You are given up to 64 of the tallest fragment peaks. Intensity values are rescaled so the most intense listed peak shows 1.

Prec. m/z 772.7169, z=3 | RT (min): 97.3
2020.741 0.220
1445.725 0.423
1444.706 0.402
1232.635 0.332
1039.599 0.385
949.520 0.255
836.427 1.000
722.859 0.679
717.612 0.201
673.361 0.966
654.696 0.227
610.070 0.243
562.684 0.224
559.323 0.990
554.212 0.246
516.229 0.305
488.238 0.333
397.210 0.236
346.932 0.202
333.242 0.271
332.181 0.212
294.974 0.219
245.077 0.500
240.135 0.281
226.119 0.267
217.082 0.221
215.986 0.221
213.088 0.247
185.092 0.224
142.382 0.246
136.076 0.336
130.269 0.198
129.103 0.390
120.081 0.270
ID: DETGLVASVPDGPELYNPIRSS
Assignment confidence: fairly confident
Lower-ranked matches: none
Modified residues: none
Elemental formula: C100H158N26O37
Theoretical neutral mass: 2315.1281 Da
Bond coverage: 8 of 21
Neutral mass: 2315.129 Da
Order not shown by the fragments: D1-E2, T3-L5, V6-V9, P10-D11, G12-E14, P18-S22
Peak labels: y_7 at 836.43 | y_5 at 559.32 | y_6 at 673.36 | y_13++ at 722.86 | b_2 at 245.08 | y_13 at 1444.71 | immonium Y at 136.08 | a_5 at 488.24 | y_11 at 1232.64 | b_5 at 516.23 | y_8 at 949.52 | int. PD at 213.09 | int. GPEL at 397.21 | int. PD-CO at 185.09 | a_2 at 217.08

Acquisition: Peptides were generated by digestion with Asp-N. Instrument: Orbitrap Exploris 480, HCD.